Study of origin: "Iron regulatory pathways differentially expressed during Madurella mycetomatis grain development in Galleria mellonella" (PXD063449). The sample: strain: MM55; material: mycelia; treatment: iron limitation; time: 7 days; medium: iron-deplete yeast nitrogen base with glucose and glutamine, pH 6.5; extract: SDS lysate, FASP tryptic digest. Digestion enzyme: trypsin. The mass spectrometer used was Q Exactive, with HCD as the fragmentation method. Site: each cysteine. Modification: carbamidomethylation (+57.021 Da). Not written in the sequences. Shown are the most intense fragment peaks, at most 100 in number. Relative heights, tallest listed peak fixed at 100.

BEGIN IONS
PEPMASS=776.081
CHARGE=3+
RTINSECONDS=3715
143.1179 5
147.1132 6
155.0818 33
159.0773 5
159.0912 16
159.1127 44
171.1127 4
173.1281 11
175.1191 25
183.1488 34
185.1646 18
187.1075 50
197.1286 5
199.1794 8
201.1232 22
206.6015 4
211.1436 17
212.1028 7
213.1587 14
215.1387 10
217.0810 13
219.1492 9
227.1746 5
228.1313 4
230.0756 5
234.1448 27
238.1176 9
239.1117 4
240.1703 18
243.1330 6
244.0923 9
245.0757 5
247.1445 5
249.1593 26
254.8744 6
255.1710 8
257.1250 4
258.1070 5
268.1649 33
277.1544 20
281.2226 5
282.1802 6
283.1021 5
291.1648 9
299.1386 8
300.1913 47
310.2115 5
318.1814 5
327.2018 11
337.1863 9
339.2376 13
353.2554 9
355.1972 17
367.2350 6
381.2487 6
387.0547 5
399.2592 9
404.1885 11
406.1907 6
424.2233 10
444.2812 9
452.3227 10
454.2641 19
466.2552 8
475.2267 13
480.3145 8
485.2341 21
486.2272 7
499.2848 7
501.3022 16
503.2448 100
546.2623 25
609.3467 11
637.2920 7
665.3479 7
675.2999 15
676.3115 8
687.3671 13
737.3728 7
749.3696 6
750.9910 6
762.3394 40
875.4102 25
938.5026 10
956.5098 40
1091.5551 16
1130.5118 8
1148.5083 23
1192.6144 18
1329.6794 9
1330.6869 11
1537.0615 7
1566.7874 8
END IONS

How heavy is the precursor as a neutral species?
Neutral mass: 2325.221 Da; formula: (m/z − 1.00728) × 3.

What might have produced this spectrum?
SVLVIGADELHTGTFVGEGPISK (very high)

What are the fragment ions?
* 147.1132 = y1
* 159.1127 = a2
* 187.1075 = b2
* 234.1448 = y2
* 244.0923 = internal GAD
* 268.1649 = internal GPI
* 282.1802 = b3-H2O
* 300.1913 = b3
* 355.1972 = internal GPIS
* 381.2487 = b4-H2O
* 399.2592 = b4
* 444.2812 = y4
* 501.3022 = y5
* 665.3479 = y13^2
* 687.3671 = y7
* 1192.6144 = y12
* 1329.6794 = y13
* 1330.6869 = y13 M+1